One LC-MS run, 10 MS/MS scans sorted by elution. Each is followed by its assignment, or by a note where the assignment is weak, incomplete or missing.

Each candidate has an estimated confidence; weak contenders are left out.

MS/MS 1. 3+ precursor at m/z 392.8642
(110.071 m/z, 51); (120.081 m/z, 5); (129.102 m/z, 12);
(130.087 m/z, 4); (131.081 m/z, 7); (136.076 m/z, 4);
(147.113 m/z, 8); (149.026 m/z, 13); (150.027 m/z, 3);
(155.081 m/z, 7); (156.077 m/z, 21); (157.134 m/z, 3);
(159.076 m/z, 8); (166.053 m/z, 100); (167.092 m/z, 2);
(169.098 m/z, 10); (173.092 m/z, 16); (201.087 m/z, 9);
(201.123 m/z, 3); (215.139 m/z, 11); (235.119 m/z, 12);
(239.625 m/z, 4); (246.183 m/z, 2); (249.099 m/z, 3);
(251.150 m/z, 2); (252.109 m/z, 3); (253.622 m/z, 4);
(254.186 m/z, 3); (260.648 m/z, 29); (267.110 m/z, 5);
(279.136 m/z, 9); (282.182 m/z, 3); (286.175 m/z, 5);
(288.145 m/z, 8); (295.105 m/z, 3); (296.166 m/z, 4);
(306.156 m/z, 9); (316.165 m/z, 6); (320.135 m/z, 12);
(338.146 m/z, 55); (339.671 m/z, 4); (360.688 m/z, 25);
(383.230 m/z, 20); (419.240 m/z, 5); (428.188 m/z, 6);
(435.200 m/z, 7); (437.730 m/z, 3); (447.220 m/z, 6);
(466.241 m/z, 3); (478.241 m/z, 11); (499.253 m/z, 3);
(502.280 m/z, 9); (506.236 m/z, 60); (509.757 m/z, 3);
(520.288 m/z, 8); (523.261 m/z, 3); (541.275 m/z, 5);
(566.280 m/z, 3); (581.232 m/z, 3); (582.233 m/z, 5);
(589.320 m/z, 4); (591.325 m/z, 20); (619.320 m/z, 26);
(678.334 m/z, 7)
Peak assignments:
m/z 156.077: y1
m/z 428.188: y4
m/z 541.275: y5
m/z 678.334: y6
m/z 339.671: y6^2+
m/z 437.730: y8^2+
m/z 466.241: y9^2+
m/z 509.757: y10^2+
m/z 159.076: b2
m/z 499.253: b6
m/z 267.110: y2-17
m/z 523.261: y5-18
m/z 131.081: a2
m/z 110.071: Imm-H
Putative peptide: TGSGPVHISGQH (prob. 95%)

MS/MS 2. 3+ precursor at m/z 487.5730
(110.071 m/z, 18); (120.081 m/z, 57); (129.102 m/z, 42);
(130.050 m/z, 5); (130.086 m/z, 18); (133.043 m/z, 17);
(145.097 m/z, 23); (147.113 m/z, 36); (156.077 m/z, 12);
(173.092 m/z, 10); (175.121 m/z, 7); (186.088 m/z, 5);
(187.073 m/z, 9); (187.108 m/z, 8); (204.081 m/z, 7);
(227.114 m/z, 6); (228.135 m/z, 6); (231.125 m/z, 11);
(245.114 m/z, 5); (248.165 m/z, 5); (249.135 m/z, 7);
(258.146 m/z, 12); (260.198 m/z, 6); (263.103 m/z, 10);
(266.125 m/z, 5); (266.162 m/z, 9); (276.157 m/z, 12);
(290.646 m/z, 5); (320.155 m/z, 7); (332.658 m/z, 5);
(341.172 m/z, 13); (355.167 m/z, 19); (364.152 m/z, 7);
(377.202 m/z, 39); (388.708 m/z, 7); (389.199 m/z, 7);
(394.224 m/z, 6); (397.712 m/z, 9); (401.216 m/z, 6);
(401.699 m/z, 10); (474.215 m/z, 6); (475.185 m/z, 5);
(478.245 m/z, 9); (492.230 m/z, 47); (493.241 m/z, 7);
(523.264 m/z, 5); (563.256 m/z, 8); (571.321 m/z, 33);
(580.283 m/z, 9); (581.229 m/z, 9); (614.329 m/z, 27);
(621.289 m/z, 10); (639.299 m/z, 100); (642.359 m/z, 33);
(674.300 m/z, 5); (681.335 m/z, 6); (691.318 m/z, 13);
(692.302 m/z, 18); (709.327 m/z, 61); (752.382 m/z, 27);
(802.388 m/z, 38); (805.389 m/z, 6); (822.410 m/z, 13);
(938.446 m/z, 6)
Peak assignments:
m/z 147.113: y1
m/z 276.157: y2
m/z 377.202: y3
m/z 492.230: y4
m/z 639.299: y5
m/z 320.155: y5^2+
m/z 752.382: y6
m/z 938.446: y8
m/z 266.162: b2
m/z 394.224: b3
m/z 523.264: b4
m/z 580.283: b5
m/z 290.646: b5^2+
m/z 709.327: b6
m/z 355.167: b6^2+
m/z 822.410: b7
m/z 129.102: y1-18
m/z 130.086: y1-17
m/z 258.146: y2-18
m/z 474.215: y4-18
m/z 621.289: y5-18
m/z 249.135: b2-17
m/z 563.256: b5-17
m/z 691.318: b6-18
m/z 692.302: b6-17
m/z 805.389: b7-17
m/z 681.335: a6
m/z 187.073: int(EG)
m/z 263.103: int(FD)
m/z 266.125: int(HQ)
m/z 364.152: int(FDT)
m/z 110.071: Imm-H
m/z 120.081: Imm-F
Putative peptide: KHQEGEIFDTEK (prob. 99%)

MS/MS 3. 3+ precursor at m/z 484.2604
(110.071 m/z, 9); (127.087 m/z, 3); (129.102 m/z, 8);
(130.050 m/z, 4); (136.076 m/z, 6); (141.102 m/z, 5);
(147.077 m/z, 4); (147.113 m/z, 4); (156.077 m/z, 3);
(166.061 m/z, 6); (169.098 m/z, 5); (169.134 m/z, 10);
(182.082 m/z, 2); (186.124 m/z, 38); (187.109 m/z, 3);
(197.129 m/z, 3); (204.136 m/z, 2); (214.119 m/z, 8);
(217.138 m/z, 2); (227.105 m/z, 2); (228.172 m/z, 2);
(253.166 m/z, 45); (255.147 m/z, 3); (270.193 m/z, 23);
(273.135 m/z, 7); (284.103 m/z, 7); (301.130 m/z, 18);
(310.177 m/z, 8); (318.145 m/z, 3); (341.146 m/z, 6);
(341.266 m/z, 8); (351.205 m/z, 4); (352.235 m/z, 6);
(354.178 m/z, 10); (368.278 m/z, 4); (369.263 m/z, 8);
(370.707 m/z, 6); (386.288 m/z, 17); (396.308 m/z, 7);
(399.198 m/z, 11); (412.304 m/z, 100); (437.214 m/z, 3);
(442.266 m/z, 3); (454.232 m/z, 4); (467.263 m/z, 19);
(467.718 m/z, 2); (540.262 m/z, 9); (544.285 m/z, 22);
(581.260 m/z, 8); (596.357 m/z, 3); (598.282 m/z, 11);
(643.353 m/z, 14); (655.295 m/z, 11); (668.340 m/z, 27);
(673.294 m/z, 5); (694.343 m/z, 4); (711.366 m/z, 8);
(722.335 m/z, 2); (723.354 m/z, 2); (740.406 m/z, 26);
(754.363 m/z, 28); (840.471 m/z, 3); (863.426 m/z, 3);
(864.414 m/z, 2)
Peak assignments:
m/z 544.285: y5
m/z 643.353: y6
m/z 740.406: y7
m/z 370.707: y7^2+
m/z 598.282: b5
m/z 711.366: b6
m/z 255.147: y2-17
m/z 169.098: b3-18^2+
m/z 581.260: b5-17
m/z 694.343: b6-17
Putative peptide: KEPENIPVGTNPR (prob. 85%)

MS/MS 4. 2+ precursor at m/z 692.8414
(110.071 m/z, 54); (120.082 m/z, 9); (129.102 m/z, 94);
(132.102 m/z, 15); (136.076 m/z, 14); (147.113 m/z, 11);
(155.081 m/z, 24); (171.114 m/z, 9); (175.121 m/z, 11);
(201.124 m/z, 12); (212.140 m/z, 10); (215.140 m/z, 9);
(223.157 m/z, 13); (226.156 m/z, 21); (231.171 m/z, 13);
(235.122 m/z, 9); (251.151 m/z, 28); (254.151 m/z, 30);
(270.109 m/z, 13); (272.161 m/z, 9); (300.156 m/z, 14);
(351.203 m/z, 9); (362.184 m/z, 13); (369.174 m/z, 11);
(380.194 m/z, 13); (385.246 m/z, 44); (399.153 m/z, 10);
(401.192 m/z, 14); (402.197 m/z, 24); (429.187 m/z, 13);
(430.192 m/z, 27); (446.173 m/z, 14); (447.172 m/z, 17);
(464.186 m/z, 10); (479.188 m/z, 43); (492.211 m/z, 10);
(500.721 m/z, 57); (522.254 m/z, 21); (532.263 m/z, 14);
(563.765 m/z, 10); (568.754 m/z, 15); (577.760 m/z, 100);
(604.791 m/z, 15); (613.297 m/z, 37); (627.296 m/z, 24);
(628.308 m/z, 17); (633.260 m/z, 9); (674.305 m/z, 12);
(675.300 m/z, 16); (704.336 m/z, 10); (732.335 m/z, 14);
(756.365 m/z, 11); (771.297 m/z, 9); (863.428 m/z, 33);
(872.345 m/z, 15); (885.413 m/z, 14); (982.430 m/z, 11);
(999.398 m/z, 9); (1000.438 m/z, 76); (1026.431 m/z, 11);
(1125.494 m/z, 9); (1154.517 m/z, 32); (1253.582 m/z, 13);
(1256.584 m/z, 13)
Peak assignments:
m/z 132.102: y1
m/z 231.171: y2
m/z 385.246: y4
m/z 863.428: y8
m/z 1256.584: y11
m/z 522.254: b4
m/z 756.365: b6
m/z 885.413: b7
m/z 1000.438: b8
m/z 500.721: b8^2+
m/z 1154.517: b10
m/z 577.760: b10^2+
m/z 1253.582: b11
m/z 627.296: b11^2+
m/z 212.140: b2-18
m/z 982.430: b8-18
m/z 492.211: b8-17^2+
m/z 568.754: b10-18^2+
m/z 155.081: int(PG)
m/z 254.151: int(PGV)
m/z 270.109: int(DPG)
m/z 399.153: int(EDPG)
m/z 479.188: int(PHED)
m/z 633.260: int(PHEDPG)
m/z 110.071: Imm-H
m/z 136.076: Imm-Y
Putative peptide: KTYEPHEDPGVL (prob. 99%)

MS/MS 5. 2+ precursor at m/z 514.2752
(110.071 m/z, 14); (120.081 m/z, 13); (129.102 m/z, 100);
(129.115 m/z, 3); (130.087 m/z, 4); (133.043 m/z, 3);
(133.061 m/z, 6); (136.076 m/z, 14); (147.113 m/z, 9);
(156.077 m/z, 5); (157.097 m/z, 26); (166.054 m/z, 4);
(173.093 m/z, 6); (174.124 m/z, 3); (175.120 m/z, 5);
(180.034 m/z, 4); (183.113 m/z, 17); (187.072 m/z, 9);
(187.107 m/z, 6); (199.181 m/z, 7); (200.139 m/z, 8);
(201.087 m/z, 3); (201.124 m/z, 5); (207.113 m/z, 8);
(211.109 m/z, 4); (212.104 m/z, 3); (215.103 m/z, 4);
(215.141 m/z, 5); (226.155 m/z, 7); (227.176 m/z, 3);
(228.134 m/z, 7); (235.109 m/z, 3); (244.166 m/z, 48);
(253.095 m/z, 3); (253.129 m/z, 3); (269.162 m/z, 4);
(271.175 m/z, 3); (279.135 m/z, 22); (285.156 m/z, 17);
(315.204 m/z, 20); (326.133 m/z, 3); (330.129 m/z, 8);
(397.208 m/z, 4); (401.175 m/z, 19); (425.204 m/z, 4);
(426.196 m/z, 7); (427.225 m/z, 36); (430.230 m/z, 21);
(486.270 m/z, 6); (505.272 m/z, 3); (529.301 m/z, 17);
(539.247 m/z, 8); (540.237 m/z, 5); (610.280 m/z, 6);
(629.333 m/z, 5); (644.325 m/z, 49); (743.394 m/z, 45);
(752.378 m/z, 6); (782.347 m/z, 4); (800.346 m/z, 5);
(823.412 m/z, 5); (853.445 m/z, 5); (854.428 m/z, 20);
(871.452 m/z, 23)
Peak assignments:
m/z 147.113: y1
m/z 244.166: y2
m/z 315.204: y3
m/z 430.230: y4
m/z 529.301: y5
m/z 644.325: y6
m/z 743.394: y7
m/z 871.452: y8
m/z 157.097: b2
m/z 285.156: b3
m/z 130.087: y1-17
m/z 226.155: y2-18
m/z 853.445: y8-18
m/z 854.428: y8-17
m/z 427.225: y8-18^2+
m/z 129.102: a2
m/z 505.272: prec-18^2+
m/z 187.072: int(DA)
m/z 187.107: int(VD-28)
m/z 200.139: int(VQ-28)
m/z 215.103: int(VD)
m/z 228.134: int(VQ)
m/z 330.129: int(DVD)
Putative peptide: GVQVDVDAPK (prob. 99%)

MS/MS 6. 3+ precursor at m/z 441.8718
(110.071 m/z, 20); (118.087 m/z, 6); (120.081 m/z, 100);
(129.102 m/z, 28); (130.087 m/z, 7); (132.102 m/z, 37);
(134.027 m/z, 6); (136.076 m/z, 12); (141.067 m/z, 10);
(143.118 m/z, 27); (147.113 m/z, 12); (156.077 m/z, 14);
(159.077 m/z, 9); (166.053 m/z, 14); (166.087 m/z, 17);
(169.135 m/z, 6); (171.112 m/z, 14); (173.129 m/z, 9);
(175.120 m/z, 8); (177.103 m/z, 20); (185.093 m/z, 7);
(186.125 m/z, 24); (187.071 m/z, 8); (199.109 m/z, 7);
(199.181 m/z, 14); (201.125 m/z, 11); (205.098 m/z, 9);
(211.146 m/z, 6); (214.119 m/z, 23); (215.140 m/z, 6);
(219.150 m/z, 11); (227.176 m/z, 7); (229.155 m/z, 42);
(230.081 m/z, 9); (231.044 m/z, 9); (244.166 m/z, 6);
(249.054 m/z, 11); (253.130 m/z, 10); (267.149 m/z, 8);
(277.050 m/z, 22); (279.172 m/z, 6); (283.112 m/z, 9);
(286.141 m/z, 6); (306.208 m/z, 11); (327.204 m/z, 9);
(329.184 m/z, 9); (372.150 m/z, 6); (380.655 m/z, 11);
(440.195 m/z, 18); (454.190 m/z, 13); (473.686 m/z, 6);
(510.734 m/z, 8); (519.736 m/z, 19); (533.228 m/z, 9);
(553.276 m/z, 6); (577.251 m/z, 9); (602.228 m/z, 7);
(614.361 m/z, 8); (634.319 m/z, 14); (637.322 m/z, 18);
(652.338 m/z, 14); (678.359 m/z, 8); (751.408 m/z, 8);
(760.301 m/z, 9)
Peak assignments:
m/z 132.102: y1
m/z 279.172: y2
m/z 519.736: y9^2+
m/z 577.251: y10^2+
m/z 171.112: b2
m/z 286.141: b3
m/z 510.734: y9-18^2+
m/z 143.118: a2
m/z 110.071: Imm-H
m/z 120.081: Imm-F
Putative peptide: VADPDHDHTGFL (prob. 45%)

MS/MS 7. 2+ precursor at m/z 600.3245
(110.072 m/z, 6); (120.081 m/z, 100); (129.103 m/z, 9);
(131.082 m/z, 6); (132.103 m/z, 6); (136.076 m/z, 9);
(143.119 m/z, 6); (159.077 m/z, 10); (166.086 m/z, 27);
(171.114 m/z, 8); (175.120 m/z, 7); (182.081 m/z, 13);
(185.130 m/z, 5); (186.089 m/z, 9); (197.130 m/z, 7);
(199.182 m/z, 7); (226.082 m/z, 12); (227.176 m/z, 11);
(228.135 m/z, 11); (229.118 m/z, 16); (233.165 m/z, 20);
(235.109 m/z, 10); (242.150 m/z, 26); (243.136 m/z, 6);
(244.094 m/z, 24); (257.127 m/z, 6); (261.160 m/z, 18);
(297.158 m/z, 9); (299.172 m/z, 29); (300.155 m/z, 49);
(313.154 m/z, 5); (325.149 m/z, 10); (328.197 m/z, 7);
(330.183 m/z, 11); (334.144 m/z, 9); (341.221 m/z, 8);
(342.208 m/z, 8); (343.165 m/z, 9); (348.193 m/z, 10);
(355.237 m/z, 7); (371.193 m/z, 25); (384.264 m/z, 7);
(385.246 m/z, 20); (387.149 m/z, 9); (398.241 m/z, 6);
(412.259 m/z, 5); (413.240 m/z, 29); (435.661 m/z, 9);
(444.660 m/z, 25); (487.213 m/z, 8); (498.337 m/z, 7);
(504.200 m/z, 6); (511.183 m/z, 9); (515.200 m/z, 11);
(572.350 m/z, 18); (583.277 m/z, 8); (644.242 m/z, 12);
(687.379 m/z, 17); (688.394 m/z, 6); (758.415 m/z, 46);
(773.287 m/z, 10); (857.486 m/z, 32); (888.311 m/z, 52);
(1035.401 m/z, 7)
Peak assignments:
m/z 175.120: y1
m/z 572.350: y6
m/z 687.379: y7
m/z 758.415: y8
m/z 857.486: y9
m/z 244.094: b2
m/z 343.165: b3
m/z 371.193: y8-17^2+
m/z 226.082: b2-18
m/z 325.149: b3-18
m/z 228.135: int(AGV)
m/z 299.172: int(AAGV)
Putative peptide: ENVVADAAGVVR (prob. 99%)

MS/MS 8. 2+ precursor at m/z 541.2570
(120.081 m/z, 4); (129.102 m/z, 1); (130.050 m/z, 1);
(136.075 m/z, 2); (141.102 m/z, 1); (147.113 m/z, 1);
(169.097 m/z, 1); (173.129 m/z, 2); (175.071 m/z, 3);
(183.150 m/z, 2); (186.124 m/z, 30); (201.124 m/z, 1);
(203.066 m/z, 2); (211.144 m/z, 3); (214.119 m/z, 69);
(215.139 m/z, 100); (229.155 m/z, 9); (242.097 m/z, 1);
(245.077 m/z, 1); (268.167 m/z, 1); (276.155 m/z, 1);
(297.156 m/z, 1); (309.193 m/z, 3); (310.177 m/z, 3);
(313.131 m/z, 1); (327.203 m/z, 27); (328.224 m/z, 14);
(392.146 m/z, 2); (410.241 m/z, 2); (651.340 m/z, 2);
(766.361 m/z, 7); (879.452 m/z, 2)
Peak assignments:
m/z 147.113: y1
m/z 276.155: y2
m/z 651.340: y5
m/z 766.361: y6
m/z 879.452: y7
m/z 203.066: b2
m/z 129.102: y1-18
m/z 175.071: a2
m/z 120.081: Imm-F
Putative peptide: DSLDEFVEK (prob. 90%)

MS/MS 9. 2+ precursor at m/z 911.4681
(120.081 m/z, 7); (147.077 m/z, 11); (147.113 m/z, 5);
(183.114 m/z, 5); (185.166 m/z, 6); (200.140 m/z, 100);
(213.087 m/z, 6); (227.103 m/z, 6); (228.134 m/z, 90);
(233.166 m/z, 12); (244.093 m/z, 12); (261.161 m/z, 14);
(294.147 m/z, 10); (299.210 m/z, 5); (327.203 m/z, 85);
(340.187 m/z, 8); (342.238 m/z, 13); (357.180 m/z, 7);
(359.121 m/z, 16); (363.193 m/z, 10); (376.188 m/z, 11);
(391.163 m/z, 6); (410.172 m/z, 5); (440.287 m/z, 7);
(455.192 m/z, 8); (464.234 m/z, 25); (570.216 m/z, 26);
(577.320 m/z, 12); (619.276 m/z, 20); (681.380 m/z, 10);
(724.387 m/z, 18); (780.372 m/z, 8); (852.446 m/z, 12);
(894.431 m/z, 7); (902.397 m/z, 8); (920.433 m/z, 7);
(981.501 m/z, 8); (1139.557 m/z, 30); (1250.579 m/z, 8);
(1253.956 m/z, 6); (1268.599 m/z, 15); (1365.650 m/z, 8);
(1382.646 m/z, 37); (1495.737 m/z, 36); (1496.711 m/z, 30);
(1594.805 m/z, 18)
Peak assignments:
m/z 147.113: y1
m/z 363.193: y3
m/z 464.234: y4
m/z 577.320: y5
m/z 724.387: y6
m/z 852.446: y7
m/z 981.501: y8
m/z 1139.557: y10
m/z 1268.599: y11
m/z 1382.646: y12
m/z 1495.737: y13
m/z 1594.805: y14
m/z 228.134: b2
m/z 327.203: b3
m/z 440.287: b4
m/z 1250.579: y11-18
m/z 200.140: a2
m/z 299.210: a3
m/z 233.166: int(FI-28)
m/z 244.093: int(NE)
m/z 261.161: int(FI)
m/z 357.180: int(INE)
m/z 120.081: Imm-F
Putative peptide: NIVINEGTEQFITSEK (prob. 99%)

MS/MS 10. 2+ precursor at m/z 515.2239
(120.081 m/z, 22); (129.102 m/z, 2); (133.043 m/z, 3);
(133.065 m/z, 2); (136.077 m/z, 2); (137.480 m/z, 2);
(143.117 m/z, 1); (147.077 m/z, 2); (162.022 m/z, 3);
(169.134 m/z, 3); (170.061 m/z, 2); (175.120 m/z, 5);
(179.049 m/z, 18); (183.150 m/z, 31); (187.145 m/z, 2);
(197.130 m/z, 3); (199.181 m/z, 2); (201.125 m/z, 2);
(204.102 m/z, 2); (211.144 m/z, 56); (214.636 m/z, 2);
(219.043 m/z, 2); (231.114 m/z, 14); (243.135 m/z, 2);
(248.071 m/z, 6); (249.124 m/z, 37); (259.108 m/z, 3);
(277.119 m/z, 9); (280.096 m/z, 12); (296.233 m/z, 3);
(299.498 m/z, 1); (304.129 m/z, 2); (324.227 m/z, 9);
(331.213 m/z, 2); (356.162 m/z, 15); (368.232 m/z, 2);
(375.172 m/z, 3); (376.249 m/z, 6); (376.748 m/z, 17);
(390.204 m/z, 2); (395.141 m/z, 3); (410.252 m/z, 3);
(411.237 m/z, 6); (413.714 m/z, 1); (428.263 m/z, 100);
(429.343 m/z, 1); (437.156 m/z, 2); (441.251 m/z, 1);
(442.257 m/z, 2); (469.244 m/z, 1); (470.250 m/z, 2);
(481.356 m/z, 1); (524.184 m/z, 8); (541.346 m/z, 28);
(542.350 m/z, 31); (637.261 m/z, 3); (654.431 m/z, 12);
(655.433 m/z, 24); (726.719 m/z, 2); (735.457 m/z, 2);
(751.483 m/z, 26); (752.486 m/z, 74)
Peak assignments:
m/z 179.049: y1
m/z 280.096: y2
m/z 248.071: b2
m/z 395.141: b3
m/z 524.184: b4
m/z 637.261: b5
m/z 375.172: y3-18
m/z 120.081: Imm-F
m/z 133.043: Imm-C(cam)
Putative peptide: SC(cam)FEIITC(cam) (prob. 40%); alternatively SC(cam)FEILTC(cam) (prob. 40%)
The I/L forms fit the peaks equally well.

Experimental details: The sample was sourced from Danio rerio. Tissue lysis in NP-40 buffer, reduction/alkylation, protein aggregation capture on magnetic beads, trypsin/LysC digestion, C18 desalting; nanoLC 50 cm C18, 195 min gradient, Orbitrap Exploris 480 DDA Top15 HCD. Experimental condition: material: gut; genotype: wild type. The protein sample was treated with trypsin for digestion. Which instrument and fragmentation? Orbitrap Exploris 480 and HCD.